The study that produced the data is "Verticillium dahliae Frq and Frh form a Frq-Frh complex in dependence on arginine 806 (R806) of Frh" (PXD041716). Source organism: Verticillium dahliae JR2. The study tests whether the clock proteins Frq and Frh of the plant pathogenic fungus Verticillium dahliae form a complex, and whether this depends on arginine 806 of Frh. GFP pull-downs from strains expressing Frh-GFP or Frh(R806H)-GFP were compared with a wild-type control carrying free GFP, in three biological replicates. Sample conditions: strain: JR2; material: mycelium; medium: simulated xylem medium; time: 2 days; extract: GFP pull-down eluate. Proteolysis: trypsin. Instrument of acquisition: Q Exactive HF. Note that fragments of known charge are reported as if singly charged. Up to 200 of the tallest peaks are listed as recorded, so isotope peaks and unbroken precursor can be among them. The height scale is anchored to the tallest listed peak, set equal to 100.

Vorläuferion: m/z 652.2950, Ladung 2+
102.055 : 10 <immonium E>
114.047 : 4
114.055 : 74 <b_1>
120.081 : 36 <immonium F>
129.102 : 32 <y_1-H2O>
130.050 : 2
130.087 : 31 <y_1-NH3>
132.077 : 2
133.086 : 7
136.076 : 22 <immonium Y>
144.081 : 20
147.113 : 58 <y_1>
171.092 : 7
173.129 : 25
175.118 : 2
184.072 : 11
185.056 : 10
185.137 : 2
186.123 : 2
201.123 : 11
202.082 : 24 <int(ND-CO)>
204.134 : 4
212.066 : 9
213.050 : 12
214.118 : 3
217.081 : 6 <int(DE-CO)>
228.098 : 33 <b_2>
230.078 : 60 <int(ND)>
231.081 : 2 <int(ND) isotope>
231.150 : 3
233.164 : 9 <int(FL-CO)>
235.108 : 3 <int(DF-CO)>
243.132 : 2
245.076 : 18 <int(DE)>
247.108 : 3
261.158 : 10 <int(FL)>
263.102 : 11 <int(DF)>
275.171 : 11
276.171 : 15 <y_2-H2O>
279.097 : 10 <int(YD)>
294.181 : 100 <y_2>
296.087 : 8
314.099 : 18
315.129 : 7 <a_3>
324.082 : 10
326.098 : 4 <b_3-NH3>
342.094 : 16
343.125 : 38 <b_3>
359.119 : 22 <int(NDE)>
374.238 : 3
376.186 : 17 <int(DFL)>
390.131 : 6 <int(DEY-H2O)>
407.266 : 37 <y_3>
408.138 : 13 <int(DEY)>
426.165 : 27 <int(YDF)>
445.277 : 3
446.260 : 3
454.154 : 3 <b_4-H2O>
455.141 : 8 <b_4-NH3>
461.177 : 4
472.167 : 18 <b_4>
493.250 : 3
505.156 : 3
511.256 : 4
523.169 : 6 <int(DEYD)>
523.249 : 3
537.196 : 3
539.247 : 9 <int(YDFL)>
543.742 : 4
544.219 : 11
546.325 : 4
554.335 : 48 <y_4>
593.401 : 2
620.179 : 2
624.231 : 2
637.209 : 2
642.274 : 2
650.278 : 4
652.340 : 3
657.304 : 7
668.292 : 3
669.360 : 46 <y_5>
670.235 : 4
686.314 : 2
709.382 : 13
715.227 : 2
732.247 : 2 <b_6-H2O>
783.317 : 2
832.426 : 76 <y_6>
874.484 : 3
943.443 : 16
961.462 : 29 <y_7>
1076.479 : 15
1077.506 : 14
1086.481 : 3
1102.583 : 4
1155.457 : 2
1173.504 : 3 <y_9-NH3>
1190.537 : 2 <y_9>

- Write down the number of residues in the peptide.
  A total of 10 residues.

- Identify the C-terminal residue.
  Residue: lysine (K).

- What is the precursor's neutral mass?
  1302.575 Da, from (m/z − 1.00728) × 2.

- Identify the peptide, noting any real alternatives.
  1. (+42.01)-ANDEYDFLFK (confidence 0.99)

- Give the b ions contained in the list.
  b1, b2, b3 and b4.

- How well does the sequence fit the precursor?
  Error in ppm: -1.1 (calculated m/z 652.2957).

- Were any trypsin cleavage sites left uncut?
  Count: 0.

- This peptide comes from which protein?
  GTP-binding protein ypt3 (BJF96_g4220, A0A2J8DVV0), residues 2 to 11.